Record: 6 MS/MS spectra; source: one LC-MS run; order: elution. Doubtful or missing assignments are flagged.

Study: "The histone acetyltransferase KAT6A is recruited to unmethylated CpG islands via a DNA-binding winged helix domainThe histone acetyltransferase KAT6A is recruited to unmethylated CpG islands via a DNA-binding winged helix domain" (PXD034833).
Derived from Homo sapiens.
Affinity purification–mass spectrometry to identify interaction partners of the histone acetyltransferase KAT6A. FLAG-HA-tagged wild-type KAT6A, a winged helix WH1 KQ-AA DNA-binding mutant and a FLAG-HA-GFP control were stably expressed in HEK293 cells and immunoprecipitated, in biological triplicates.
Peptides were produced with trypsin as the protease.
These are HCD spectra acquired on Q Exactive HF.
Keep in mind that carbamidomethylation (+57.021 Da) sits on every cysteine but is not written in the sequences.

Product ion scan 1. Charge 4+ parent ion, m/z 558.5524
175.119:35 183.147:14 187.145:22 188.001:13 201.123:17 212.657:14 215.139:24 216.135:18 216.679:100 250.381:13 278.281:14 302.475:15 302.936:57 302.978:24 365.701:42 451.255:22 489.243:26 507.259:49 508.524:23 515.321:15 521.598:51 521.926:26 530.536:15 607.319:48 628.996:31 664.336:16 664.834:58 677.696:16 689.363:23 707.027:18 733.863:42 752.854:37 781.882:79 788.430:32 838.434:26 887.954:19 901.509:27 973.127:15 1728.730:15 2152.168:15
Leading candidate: LSKQVLPHDSLPAN(deam)SQPSRR (0.95)
Residues the ladder does not order: L1-S2, K3-Q4, S10-L11, P12-N14, S15-R19
Annotation:
y1: 175.12
b2: 201.12
y6++: 365.70
y13+++: 489.24
y9++: 507.26
y18++++: 508.52
y14+++: 521.60
y11++: 607.32
y12++: 664.83
y18+++: 677.70
y14++: 781.88
y15++: 838.43
y16++: 887.95

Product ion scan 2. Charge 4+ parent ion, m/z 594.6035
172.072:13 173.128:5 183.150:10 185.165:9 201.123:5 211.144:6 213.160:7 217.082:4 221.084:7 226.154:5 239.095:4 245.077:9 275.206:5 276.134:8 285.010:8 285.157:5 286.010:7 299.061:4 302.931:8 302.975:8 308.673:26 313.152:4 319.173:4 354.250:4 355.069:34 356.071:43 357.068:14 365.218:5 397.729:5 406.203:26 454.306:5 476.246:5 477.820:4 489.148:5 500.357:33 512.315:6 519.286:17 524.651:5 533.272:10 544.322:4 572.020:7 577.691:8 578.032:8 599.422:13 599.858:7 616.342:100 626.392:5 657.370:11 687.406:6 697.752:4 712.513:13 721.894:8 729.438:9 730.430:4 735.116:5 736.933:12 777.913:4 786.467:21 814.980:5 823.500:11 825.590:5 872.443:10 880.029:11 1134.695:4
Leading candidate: GNIELKRPLIKAPSQLPLSGSR isolated at M+1 (0.90)
Residues the ladder does not order: G1-N2, E4-I10, K11-Q15, G20-R22
Annotation:
b2: 172.07
b3: 285.16
y6++: 308.67
int. PSQ: 313.15
y3: 319.17
y7++: 365.22
b7-NH3++: 397.73
y4: 406.20
y5: 519.29
y6: 616.34
y7: 729.44
y20+++: 735.12
b15-NH3++: 814.98
b15++: 823.50
b16++: 880.03
b10: 1134.70

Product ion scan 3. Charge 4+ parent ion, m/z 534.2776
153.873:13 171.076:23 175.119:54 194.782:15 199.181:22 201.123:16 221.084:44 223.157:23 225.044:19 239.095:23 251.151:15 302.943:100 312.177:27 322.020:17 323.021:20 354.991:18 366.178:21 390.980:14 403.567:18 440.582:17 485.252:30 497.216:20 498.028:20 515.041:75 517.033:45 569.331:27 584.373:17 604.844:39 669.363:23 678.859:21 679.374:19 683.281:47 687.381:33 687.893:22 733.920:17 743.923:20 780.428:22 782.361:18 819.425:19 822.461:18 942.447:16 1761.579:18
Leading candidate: HLDMADLEAKLQEAQKHR isolated at M+1 (0.99)
Residues the ladder does not order: H1-L2, A5-D6, K10-K16
Annotation:
y1: 175.12
a2: 223.16
b2: 251.15
y2: 312.18
b3: 366.18
y10+++: 403.57
b4: 497.22
y9++: 569.33
y10++: 604.84
y11++: 669.36
b6: 683.28

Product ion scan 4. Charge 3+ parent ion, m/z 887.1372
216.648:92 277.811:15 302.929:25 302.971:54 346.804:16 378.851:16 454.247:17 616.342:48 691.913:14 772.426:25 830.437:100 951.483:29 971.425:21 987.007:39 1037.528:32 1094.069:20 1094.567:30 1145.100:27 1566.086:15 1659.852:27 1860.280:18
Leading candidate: LAWTLTANQPSSQATTSKGVPSAVSR isolated at M+1 (0.90)
Residues the ladder does not order: L1-T4, N8-Q9, P10-K18, G19-V20, P21-R26
Annotation:
b4-H2O: 454.25
y6: 616.34
y8: 772.43
y17++: 830.44
y19++: 951.48
y20++: 987.01
y21++: 1037.53
y22++: 1094.07
y22++ iso1: 1094.57
y17: 1659.85

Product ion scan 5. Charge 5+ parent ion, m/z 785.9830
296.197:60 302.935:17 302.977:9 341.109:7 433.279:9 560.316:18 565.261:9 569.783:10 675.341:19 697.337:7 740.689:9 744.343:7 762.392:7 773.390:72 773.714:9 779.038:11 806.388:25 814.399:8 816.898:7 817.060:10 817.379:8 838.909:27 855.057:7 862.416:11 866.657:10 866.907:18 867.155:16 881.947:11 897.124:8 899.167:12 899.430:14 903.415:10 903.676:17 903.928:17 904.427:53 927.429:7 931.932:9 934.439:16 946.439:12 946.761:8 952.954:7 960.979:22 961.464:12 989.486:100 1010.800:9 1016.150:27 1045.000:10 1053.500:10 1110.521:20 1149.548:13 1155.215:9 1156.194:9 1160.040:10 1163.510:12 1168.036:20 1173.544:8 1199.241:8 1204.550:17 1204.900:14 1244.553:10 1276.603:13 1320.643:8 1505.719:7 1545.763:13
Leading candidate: VTLFSDSKPLGSEDIDNQGLMMPKEEKQMDLNTGR isolated at M+2 (0.90)
Residues the ladder does not order: V1-F4, S5-K8, P9-E13, D14-I15, P23-K24, E25-K27, L31-R35
Annotation:
b3-H2O: 296.20
y5: 560.32
y6: 675.34
y19+++: 740.69
y13++: 773.39
y20+++: 779.04
y7: 806.39
y14++: 838.91
y22+++: 855.06
y15++: 904.43
y8: 934.44
y16++: 960.98
y17++: 989.49
y27+++: 1016.15
y18-NH3++: 1045.00
y18++: 1053.50
y19++: 1110.52
y31+++: 1155.22
y20++: 1168.04
y11: 1320.64
y13: 1545.76

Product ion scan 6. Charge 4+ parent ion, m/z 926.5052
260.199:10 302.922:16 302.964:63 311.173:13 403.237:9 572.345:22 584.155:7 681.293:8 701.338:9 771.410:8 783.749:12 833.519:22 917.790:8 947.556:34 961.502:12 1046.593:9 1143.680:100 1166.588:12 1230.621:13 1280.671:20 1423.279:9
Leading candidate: IQHGWKEGNGPVTQWKGTVLDQVPVNPSLYLIK isolated at M+1 (0.55)
Annotation:
y2: 260.20
int. PVN: 311.17
y10++: 572.35
y7: 833.52
y8: 947.56
y10: 1143.68
b21++: 1166.59
b22++: 1230.62